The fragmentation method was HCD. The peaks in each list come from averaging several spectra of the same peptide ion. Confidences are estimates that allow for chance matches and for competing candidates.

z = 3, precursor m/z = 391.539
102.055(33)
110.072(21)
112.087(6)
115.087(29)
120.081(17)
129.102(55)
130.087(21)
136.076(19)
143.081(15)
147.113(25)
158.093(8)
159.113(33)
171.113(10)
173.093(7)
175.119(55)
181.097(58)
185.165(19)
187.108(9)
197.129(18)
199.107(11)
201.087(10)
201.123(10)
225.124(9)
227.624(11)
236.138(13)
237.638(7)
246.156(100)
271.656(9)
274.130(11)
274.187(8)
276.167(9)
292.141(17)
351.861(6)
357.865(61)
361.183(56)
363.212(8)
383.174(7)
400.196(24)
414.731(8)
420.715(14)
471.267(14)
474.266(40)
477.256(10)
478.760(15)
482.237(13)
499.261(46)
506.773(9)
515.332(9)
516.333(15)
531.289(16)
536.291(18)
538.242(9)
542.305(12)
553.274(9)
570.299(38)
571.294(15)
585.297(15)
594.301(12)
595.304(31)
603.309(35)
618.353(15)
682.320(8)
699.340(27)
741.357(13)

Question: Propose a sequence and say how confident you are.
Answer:
#1 QRDVAELDAR	0.99

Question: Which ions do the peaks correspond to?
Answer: E immonium at 102.055 | R-NH3 immonium at 112.087 | y(1)-NH3 at 158.093 | int. VA at 171.113 | int. AE-CO at 173.093 | y(1) at 175.119 | y(3)²⁺ at 181.097 | int. AE at 201.087 | y(4)²⁺ at 237.638 | y(2) at 246.156 | y(3) at 361.183 | b(3) at 400.196 | a(4) at 471.267 | y(4) at 474.266 | b(4)-NH3 at 482.237 | b(4) at 499.261 | a(5) at 542.305 | b(5)-NH3 at 553.274 | b(5) at 570.299 | b(5) isotope at 571.294 | y(5)-H2O at 585.297 | y(5) at 603.309 | b(6)-NH3 at 682.320 | b(6) at 699.340

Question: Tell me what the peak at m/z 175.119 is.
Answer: At m/z 175.119 the ion is y(1), which denotes the last residue (R), charge 1+.

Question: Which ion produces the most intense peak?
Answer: The ion at m/z 246.156 is y(2), corresponding to the last 2 residues (AR), charge 1+.

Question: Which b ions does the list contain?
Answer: b3, b4, b5 and b6.